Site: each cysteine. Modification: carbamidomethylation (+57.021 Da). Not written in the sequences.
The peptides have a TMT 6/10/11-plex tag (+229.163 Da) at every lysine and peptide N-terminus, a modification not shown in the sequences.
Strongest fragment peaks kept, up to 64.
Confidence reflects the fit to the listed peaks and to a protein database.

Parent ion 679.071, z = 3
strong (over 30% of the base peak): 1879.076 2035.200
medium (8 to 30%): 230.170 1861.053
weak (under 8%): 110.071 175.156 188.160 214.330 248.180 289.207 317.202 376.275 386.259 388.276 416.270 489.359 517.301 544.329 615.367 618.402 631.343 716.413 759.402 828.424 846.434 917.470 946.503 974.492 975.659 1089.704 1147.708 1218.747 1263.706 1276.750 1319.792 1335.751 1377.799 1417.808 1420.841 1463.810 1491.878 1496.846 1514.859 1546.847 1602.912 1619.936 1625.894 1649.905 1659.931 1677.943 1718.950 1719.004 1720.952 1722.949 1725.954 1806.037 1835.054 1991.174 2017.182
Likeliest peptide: SVQATTENKELK
Chance of being right: 99%
Matched intensity: 56%
Order taken from the database: none
Annotated peaks:
cleaved tag	230.170
a1+	289.207
b1+	317.202
y1+	376.275
a2+	388.276
b2+	416.270
y2+	489.359
b3+	544.329
b4+	615.367
y3+	618.402
b5+	716.413
b7+	946.503
y4+	975.659
y5+	1089.704
y6+	1218.747
y7+	1319.792
b9+	1417.808
y8+	1420.841
y9+	1491.878
b10+	1546.847
y10-NH3+	1602.912
y10+	1619.936
b11+	1659.931
y11+	1719.004
parent+	2035.200

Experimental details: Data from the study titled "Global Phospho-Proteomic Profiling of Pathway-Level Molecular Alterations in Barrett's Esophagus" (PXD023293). The sample originates from Homo sapiens. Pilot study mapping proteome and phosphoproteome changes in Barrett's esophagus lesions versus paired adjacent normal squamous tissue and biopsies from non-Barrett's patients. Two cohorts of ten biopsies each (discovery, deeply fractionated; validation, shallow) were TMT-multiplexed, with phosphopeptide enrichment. Recorded for this sample: material: esophageal biopsy; multiplexed: Barrett's esophagus, paired adjacent normal and non-Barrett's control biopsies. Digestion was done with trypsin. Acquired on Q Exactive HF-X. Processing: isotope clusters collapsed and converted to charge 1; other peaks left as measured.